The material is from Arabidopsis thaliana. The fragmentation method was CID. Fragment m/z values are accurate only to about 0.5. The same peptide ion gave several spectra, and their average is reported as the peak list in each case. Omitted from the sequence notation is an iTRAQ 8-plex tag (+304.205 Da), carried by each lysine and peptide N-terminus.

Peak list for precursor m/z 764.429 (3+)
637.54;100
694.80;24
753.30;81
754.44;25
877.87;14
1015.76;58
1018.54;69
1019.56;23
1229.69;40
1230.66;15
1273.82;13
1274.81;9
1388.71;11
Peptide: VVIGMVDPNPIVFSSGISR, probability 60%
Fragment annotation: 637.54 = y12++, 694.80 = y13++, 753.30 = y7, 754.44 = y7 iso1, 877.87 = b14-H2O++, 1015.76 = b17++, 1018.54 = b7, 1019.56 = b7 iso1, 1229.69 = b9, 1230.66 = b9 iso1, 1273.82 = y12, 1274.81 = y12 iso1, 1388.71 = y13